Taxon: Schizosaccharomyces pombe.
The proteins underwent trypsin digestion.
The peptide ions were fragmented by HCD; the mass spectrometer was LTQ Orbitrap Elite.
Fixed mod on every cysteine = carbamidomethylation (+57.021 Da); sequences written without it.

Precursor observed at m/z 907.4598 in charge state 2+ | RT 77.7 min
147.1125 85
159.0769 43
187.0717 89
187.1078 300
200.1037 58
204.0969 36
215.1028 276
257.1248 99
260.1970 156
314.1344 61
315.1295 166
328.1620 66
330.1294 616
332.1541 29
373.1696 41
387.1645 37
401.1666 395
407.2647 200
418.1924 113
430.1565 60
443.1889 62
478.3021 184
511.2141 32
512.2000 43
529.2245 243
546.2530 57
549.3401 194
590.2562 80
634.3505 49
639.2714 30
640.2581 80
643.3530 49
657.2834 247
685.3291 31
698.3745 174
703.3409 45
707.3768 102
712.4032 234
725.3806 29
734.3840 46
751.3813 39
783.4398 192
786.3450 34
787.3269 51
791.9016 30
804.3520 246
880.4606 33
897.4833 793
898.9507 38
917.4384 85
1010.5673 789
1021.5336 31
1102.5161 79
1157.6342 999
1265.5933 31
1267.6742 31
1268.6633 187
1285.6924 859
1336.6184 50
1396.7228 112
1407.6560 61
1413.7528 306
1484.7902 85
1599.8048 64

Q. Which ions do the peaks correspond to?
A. {"147.1125": "y(1) +K", "260.1970": "y(2) +L", "407.2647": "y(3) +F", "478.3021": "y(4) +A", "549.3401": "y(5) +A", "712.4032": "y(6) +Y", "783.4398": "y(7) +A", "897.4833": "y(8) +N", "1010.5673": "y(9) +I", "1157.6342": "y(10) +F", "1285.6924": "y(11) +Q", "643.3530": "y(11)^2", "1413.7528": "y(12) +Q", "707.3768": "y(12)^2", "1484.7902": "y(13) +A", "1599.8048": "y(14) +D", "215.1028": "b(2) +DV", "330.1294": "b(3) +D", "401.1666": "b(4) +A", "529.2245": "b(5) +Q", "657.2834": "b(6) +Q", "804.3520": "b(7) +F", "917.4384": "b(8) +I", "1102.5161": "b(10) +NA", "1336.6184": "b(12) +YA", "1407.6560": "b(13) +A", "880.4606": "y(8)-NH3", "1268.6633": "y(11)-NH3", "1396.7228": "y(12)-NH3", "734.3840": "y(13)-NH3^2", "791.9016": "y(14)-NH3^2", "511.2141": "b(5)-H2O", "512.2000": "b(5)-NH3", "639.2714": "b(6)-H2O", "640.2581": "b(6)-NH3", "786.3450": "b(7)-H2O", "787.3269": "b(7)-NH3", "187.1078": "a(2)", "373.1696": "a(4)", "898.9507": "p-NH3^2", "159.0769": "int DA-CO", "187.0717": "int DA", "200.1037": "int AQ", "257.1248": "int QQ", "315.1295": "int DAQ", "328.1620": "int AQQ", "443.1889": "int DAQQ"}

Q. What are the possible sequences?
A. DVDAQQFINAYAAFLK, 99%

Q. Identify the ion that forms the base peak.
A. At m/z 1157.6342 the ion is y(10), which denotes the last 10 residues (FINAYAAFLK), charge 1+.